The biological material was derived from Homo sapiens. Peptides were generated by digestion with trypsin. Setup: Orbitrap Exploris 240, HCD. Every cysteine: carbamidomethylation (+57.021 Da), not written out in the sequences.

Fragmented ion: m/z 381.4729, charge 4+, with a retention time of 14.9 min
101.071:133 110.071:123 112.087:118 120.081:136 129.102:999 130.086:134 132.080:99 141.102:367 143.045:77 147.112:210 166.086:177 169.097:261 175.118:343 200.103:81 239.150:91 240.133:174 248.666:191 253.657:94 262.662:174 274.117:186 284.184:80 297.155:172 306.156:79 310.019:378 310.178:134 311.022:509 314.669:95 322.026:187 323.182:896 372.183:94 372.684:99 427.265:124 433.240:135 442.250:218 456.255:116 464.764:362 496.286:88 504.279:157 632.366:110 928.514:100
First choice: APAQKVPAQKATGQK (confidence 0.99)
Calculated monoisotopic mass: 1521.8627 Da
Precursor mass error: -0.2 ppm
Intensity explained: 45%
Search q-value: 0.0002
Protein match: Large ribosomal subunit protein eL14 (RPL14, P50914)
Neutral mass: 1521.862 Da
What each peak is: 101.071 imm(Q); 129.102 y(1)-H2O; 130.086 y(1)-NH3; 141.102 a(2); 147.112 y(1); 169.097 b(2); 240.133 b(3); 297.155 int PAQ; 310.178 y(9)+++; 427.265 int AQKV; 433.240 y(4); 456.255 y(9)-NH3++; 464.764 y(9)++; 496.286 b(5); 504.279 y(5); 632.366 y(6); 928.514 y(9)